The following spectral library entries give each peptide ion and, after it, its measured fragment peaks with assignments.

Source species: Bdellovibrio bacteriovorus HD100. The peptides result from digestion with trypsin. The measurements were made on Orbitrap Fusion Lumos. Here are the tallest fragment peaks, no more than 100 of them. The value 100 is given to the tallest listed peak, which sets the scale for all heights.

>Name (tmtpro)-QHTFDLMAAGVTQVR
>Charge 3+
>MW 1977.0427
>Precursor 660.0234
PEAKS
110.071 (10) <Imm-H>
120.081 (9) <Imm-F>
175.119 (10) <y(1)>
201.123 (1) <VT internal>
207.123 (4)
221.104 (1)
226.813 (6)
226.829 (10)
230.170 (2)
235.119 (4)
271.174 (1)
271.672 (6)
285.669 (10) <b(2)^2>
305.214 (5) <whole tag>
313.190 (8)
314.180 (7)
322.196 (5)
327.188 (11) <b(3)-H2O^2>
336.193 (24) <b(3)^2>
364.149 (5) <TFD internal>
372.553 (3)
386.725 (4)
409.728 (6) <b(4)^2>
418.299 (4)
433.273 (18) <b(1)>
445.769 (6)
458.236 (19) <b(5)-H2O^2>
466.738 (5)
467.240 (100) <b(5)^2>
503.293 (6) <y(4)>
504.266 (4)
509.785 (12)
514.777 (4) <b(6)-H2O^2>
523.782 (24) <b(6)^2>
546.357 (9)
547.361 (20)
554.273 (4)
570.330 (9) <b(2)>
602.361 (3) <y(5)>
608.335 (6)
624.821 (5) <b(8)^2>
626.346 (16)
632.449 (19)
678.354 (3)
730.419 (22) <y(7)>
745.410 (6)
747.435 (2)
755.399 (3)
764.386 (2) <y(14)-H2O^2>
773.416 (17)
801.456 (33) <y(8)>
841.420 (2)
898.440 (8)
899.437 (10)
932.495 (17) <y(9)>
969.476 (12)
970.480 (16)
1001.533 (1)
1045.581 (8) <y(10)>
1106.539 (2)
1107.541 (6)
1158.619 (1)
1160.604 (10) <y(11)>
1164.660 (1)
1203.588 (2)
1204.593 (6)
1307.672 (6) <y(12)>
1409.737 (1)
1541.688 (1)
Estimated confidence: near certain

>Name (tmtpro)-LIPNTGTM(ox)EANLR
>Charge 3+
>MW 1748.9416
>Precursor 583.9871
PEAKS
175.119 (21) <y(1)>
212.103 (10)
226.826 (13)
230.170 (8)
233.180 (3)
245.077 (3)
249.097 (4)
262.103 (8)
271.176 (7) <y(2)-NH3>
288.203 (4) <y(2)>
295.140 (5) <PNT-H2O internal>
305.214 (7) <whole tag>
313.151 (4) <PNT internal>
314.721 (2)
323.227 (3)
333.188 (10)
340.150 (2)
343.186 (2)
384.708 (3)
388.287 (2)
390.303 (13) <a(1)>
402.246 (7) <y(3)>
406.261 (4)
417.296 (4)
418.298 (80) <b(1)>
434.258 (6)
445.213 (3) <y(8)-H2O^2>
451.321 (7)
473.283 (17) <y(4)>
495.738 (3) <y(9)-H2O^2>
503.387 (8) <a(2)>
531.382 (100) <b(2)>
548.338 (6)
565.297 (16)
601.288 (3) <y(11)-H2O^2>
602.326 (21) <y(5)>
636.373 (3)
637.382 (3)
646.407 (4)
659.345 (3)
663.365 (3)
664.366 (17)
678.442 (3)
685.361 (14) <y(6)-CH4SO>
742.478 (11) <b(4)>
749.359 (11) <y(6)>
750.467 (4)
763.445 (7)
765.410 (4)
767.417 (9)
768.422 (15)
786.410 (12) <y(7)-CH4SO>
792.402 (5)
793.408 (30)
825.417 (4)
834.471 (3)
843.431 (15) <y(8)-CH4SO>
850.411 (4) <y(7)>
853.513 (2)
864.494 (3)
880.504 (7)
881.503 (9)
889.422 (3) <y(8)-H2O>
906.489 (4)
907.430 (7) <y(8)>
926.464 (3)
939.541 (6)
944.483 (7) <y(9)-CH4SO>
990.552 (6)
993.560 (3)
994.565 (4)
995.562 (4)
1006.621 (9)
1007.563 (71)
1010.569 (23)
1011.573 (38)
1013.577 (42)
1058.516 (6) <y(10)-CH4SO>
1104.508 (2) <y(10)-H2O>
1122.522 (2) <y(10)>
1137.562 (2)
1138.554 (2)
1155.740 (1)
1394.589 (2)
Estimated confidence: near certain

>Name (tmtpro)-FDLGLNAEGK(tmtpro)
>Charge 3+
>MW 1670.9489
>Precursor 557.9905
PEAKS
159.076 (4)
201.087 (2)
215.139 (2)
226.817 (5)
226.833 (2)
230.114 (2)
230.170 (4)
233.181 (2)
254.150 (2)
258.109 (2)
268.165 (3)
305.214 (14) <whole tag>
311.680 (4)
320.685 (3)
324.187 (4)
328.190 (2)
337.195 (3)
345.710 (3) <y(4)-H2O^2>
356.203 (3)
374.219 (3)
388.288 (15)
424.744 (4)
451.320 (12) <y(1)>
454.265 (4)
460.761 (4)
463.269 (4)
468.278 (12) <y(6)^2>
468.777 (20)
482.774 (9)
490.330 (7) <y(2)-H2O>
508.341 (14) <y(2)>
525.301 (2)
540.287 (2)
541.299 (2)
551.315 (7)
569.326 (19)
591.379 (2)
596.335 (1)
612.369 (5)
619.373 (32) <y(3)-H2O>
622.351 (5)
637.383 (6) <y(3)>
640.363 (59)
673.385 (4)
683.406 (9)
690.409 (4) <y(4)-H2O>
708.423 (3) <y(4)>
710.397 (5)
711.399 (100)
719.435 (2)
730.404 (2)
747.432 (15)
765.440 (2)
796.491 (3)
824.483 (13)
830.469 (1)
848.480 (11)
876.471 (2)
907.522 (2)
925.534 (2)
961.562 (1)
982.548 (1)
Estimated confidence: near certain